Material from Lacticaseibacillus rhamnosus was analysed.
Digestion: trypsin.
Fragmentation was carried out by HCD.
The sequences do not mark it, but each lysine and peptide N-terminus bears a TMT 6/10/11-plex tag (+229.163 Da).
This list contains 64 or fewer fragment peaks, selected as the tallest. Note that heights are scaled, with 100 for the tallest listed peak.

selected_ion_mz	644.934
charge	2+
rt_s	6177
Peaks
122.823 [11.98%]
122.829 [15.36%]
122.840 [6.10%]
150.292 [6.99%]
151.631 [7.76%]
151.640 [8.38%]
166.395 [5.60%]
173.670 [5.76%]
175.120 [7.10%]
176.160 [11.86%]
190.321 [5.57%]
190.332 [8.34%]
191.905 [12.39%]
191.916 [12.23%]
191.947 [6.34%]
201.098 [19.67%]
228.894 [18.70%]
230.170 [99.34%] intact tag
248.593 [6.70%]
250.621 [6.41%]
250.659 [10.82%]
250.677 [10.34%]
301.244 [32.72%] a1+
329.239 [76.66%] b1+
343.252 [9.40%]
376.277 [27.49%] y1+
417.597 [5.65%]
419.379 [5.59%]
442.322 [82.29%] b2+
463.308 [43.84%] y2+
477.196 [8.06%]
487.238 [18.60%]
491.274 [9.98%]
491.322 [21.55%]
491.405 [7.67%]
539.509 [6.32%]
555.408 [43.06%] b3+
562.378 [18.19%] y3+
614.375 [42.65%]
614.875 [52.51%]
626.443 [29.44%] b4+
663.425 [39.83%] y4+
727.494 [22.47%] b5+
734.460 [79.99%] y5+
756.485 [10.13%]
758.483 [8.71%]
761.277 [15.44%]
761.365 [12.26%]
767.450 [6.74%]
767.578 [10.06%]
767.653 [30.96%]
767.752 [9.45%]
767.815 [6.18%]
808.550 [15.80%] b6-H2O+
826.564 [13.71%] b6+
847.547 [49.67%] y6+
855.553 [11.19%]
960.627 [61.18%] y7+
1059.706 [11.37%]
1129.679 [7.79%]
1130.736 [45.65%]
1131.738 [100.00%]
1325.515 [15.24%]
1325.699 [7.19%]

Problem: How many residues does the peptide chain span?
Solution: Residues: 8.

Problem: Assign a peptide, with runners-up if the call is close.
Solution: VLIATVSK (99%)

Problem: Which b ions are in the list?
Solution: b1, b2, b3, b4, b5 and b6.

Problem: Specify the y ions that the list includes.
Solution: y1, y2, y3, y4, y5, y6 and y7.

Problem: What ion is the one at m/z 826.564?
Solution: m/z 826.564 is b6+: the first 6 residues (VLIATV), charge 1+.